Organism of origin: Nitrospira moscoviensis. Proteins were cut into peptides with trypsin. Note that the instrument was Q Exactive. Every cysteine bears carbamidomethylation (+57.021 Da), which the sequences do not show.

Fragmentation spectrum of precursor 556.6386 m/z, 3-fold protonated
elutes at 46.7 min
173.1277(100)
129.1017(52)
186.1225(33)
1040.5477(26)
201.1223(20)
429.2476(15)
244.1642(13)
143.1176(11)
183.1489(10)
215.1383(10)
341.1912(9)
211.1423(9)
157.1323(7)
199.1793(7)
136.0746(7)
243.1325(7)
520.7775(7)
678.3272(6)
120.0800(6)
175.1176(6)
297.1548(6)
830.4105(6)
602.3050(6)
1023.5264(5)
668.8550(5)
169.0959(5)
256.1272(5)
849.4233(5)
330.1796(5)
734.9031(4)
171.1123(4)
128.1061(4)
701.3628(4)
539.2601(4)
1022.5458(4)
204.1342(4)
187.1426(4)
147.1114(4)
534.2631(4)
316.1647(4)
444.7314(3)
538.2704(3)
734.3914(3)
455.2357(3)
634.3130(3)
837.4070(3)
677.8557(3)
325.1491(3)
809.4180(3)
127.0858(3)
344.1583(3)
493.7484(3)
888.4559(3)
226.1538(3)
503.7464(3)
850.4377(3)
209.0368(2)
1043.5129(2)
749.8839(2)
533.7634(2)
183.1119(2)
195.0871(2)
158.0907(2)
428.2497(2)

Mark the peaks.
y1 +K 147.1114
y2 +G 204.1342
y3 +H 341.1912
y4 +N 455.2357
y5 +F 602.3050
y6 +V 701.3628
y7 +E 830.4105
y9 +PI 1040.5477
y9++ 520.7775
y12++ +EGK 677.8557
y13++ +L 734.3914
b2 +SI 201.1223
y1-H2O 129.1017
y2-H2O 186.1225
y9-H2O 1022.5458
y9-NH3 1023.5264
y12-H2O++ 668.8550
b2-H2O 183.1119
a2 173.1277
internal PI-CO 183.1489
internal HG 195.0871
internal PI 211.1423
internal LE-CO 215.1383
internal KP 226.1538
internal LE 243.1325
internal LEGK 428.2497
immonium F 120.0800

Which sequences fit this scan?
1) SILEGKPIEVFNHGK (confidence 99%)

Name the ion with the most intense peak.
The peak at m/z 173.1277 is a2: the first 2 residues (SI), charge 1+, minus CO.

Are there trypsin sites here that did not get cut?
Zero.

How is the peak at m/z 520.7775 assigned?
Identity of m/z 520.7775: y9++ - the last 9 residues (PIEVFNHGK), charge 2+.

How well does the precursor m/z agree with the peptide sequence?
The calculated m/z comes out at 556.6420, for an error of -6.2 ppm.